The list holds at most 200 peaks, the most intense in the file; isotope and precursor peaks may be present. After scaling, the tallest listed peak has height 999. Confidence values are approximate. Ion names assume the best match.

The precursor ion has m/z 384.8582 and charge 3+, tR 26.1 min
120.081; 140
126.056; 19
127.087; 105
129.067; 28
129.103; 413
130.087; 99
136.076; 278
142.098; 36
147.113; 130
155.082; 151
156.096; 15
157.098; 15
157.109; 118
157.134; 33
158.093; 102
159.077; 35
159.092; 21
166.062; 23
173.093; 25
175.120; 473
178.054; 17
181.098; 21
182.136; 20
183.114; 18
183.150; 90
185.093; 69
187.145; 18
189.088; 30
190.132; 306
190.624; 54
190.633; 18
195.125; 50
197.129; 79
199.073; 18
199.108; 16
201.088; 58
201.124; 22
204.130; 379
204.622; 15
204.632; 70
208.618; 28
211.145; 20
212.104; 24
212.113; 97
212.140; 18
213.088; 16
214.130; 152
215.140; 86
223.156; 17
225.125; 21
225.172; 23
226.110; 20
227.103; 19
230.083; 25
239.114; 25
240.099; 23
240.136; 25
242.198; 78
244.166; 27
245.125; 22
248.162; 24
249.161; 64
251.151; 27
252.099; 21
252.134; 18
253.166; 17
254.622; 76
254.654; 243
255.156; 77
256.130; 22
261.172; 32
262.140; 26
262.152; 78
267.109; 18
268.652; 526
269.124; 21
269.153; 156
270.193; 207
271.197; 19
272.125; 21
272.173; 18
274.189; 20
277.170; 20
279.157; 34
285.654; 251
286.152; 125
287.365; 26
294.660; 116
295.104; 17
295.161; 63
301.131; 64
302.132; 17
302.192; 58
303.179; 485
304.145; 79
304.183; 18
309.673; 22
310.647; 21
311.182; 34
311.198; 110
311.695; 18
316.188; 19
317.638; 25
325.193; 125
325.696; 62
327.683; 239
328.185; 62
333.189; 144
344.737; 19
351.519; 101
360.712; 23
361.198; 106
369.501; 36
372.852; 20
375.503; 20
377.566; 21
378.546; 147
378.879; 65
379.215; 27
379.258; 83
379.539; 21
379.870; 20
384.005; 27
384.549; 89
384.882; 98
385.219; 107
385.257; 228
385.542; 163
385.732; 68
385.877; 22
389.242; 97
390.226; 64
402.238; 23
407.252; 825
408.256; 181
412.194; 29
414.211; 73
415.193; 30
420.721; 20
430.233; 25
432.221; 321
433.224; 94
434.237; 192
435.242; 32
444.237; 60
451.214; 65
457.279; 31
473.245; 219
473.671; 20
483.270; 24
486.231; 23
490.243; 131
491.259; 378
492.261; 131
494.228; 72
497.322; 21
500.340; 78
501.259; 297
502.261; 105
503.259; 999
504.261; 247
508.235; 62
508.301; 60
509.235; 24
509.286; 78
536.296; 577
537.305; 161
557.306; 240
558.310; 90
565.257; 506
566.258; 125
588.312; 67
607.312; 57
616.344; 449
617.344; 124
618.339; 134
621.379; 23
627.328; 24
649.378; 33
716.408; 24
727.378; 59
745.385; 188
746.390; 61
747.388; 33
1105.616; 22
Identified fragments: 175.120 y1, 262.152 y2, 333.189 y3, 434.237 y4, 491.259 y5, 588.312 y6, 294.660 y6²⁺, 304.145 b2, 451.214 b3, 226.110 b3²⁺, 508.235 b4, 254.622 b4²⁺, 565.257 b5, 157.109 y1-H2O, 158.093 y1-NH3, 245.125 y2-NH3, 208.618 y4-H2O²⁺, 473.245 y5-H2O, 285.654 y6-H2O²⁺, 627.328 y7-H2O, 444.237 b4-CH4SO, 501.259 b5-CH4SO, 212.104 int. GGP, 256.130 int. PGT, 269.124 int. GGPG, 120.081 imm F, 295.161 y6²⁺+i, 435.242 y4+i, 492.261 y5+i, 502.261 b5-CH4SO+i, 509.235 b4+i, 566.258 b5+i
Top candidate: RM[Oxidation]FGGPGTASR [99%]
Modifications: oxidation on M2
Calculated monoisotopic mass: 1151.5506 Da
Precursor mass error: +1.9 ppm
Bonds covered: 9 of 10
Source protein: Vimentin (VIM, P08670)
Position in protein: 13-23
Protein's organism: Homo sapiens

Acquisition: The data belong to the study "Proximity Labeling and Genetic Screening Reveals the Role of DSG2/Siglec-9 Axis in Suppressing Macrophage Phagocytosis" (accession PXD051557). The sample is from Homo sapiens. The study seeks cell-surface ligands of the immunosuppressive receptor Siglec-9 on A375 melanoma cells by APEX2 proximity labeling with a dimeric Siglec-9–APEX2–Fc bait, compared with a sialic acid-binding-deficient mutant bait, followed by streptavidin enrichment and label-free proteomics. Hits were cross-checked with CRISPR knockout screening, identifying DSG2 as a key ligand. Conditions of this sample: strain: A375 melanoma cell line; material: cells; extract: streptavidin enrichment of biotinylated proteins. Digestion enzyme: trypsin. Mass spectrometer: Q Exactive. Fragmentation method: HCD.